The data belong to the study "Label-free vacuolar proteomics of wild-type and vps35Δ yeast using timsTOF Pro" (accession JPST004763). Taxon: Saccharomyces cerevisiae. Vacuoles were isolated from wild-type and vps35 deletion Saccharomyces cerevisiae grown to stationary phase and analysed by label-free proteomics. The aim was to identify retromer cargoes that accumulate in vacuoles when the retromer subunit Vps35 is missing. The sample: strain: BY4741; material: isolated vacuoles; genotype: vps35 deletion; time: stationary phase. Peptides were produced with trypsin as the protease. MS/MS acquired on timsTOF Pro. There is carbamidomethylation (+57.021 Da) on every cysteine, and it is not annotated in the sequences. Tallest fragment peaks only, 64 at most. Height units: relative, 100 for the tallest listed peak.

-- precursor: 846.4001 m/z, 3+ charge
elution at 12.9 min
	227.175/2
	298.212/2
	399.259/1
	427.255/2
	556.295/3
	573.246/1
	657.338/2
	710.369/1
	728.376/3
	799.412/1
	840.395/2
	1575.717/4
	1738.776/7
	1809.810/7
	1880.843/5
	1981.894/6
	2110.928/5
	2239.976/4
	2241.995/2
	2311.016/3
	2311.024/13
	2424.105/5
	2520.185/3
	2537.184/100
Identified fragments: b2 = 227.18; b3 = 298.21; a4 = 399.26; b4 = 427.26; b5 = 556.30; b6 = 657.34; b7-18 = 710.37; b7 = 728.38; b8 = 799.41; parent-18(3+) = 840.40; y14 = 1575.72; y15 = 1738.78; y16 = 1809.81; y17 = 1880.84; y18 = 1981.89; y19 = 2110.93; y20 = 2239.98; y21 = 2311.02; y22 = 2424.11; parent = 2537.18
Top candidate: ILAEETAAYEGNENEAEKEDALK
Assignment confidence: 0.90
Molecular formula: C107H169N27O44; Mass error: -1.3 ppm; Source protein: 1,3-beta-glucan synthase component FKS1 (FKS1, P38631); Residues: 893-915; Protein's organism: Saccharomyces cerevisiae; Neutral mass: 2536.178 Da